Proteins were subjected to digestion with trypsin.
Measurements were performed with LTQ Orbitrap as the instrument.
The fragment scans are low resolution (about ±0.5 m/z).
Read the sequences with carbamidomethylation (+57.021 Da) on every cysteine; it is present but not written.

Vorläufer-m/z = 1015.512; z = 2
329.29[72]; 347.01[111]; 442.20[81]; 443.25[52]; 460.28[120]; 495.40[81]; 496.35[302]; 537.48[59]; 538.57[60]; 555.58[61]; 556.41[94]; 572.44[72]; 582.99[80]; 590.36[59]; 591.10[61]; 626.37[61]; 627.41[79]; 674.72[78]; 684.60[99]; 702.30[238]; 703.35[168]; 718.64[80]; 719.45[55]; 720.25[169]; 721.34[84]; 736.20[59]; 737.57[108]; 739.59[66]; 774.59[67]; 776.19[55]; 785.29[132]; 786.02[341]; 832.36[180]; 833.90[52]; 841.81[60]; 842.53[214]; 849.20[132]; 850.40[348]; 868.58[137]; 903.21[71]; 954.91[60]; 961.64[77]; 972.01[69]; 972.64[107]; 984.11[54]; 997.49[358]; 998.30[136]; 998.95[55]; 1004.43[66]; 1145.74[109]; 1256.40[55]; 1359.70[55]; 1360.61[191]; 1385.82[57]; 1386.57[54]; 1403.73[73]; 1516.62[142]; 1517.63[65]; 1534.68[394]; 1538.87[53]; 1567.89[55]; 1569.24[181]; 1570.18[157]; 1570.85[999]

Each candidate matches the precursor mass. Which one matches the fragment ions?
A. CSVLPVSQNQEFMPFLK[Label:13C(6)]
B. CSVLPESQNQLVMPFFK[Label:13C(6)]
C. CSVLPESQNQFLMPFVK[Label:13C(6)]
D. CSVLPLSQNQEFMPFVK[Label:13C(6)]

D - CSVLPLSQNQEFMPFVK[Label:13C(6)]. In terms of matched b and y ions, the counts are 6 for A, 8 for B, 10 for C and 15 for D.

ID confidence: very strong, 99%
Assignments:
| m/z | ion |
|---|---|
| 329.29 | b3-18 |
| 347.01 | b3 |
| 442.20 | b4-18 |
| 460.28 | b4 |
| 496.35 | y4 |
| 627.41 | y5 |
| 737.57 | y12^2 |
| 774.59 | y6 |
| 786.02 | y13^2 |
| 842.53 | y14^2 |
| 1145.74 | y9 |
| 1360.61 | y11 |
| 1385.82 | b12-18 |
| 1386.57 | b12-17 |
| 1403.73 | b12 |
| 1516.62 | b13-18 |
| 1534.68 | b13 |
| 1570.85 | y13 |